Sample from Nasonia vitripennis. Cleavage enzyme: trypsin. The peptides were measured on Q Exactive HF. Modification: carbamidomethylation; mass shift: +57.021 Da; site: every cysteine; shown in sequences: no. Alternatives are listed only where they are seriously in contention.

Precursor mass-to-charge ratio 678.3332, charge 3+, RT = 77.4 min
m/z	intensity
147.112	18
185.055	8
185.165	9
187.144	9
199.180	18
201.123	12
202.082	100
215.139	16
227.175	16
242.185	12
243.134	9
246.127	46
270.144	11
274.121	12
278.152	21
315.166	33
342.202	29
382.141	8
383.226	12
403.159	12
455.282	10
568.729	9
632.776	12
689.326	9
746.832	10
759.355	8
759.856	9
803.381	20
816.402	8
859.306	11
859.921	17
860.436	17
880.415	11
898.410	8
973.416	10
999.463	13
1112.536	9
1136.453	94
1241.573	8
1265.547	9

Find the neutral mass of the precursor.
The calculation (m/z − 1.00728) × 3 returns 2031.978 Da.

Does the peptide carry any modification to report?
No, there is none to report.

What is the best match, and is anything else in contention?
{"SNIILDIKPWDDETDMK": 0.99}

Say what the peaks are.
y1 = 147.112; b2-NH3 = 185.055; internal-II-CO = 199.180; b2 = 202.082; internal-II = 227.175; internal-IK = 242.185; y2 = 278.152; b3 = 315.166; internal-ILD = 342.202; internal-IILD = 455.282; y9²⁺ = 568.729; y10²⁺ = 632.776; y11²⁺ = 689.326; y12²⁺ = 746.832; y13²⁺ = 803.381; y14²⁺ = 859.921; y9 = 1136.453

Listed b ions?
b2 and b3.

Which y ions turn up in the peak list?
y1, y2, y9, y10, y11, y12, y13 and y14.

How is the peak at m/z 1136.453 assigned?
m/z 1136.453 is due to y9, that is, the last 9 residues (PWDDETDMK), charge 1+.

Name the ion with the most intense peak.
That's b2 at m/z 202.082, in other words the first 2 residues (SN), charge 1+.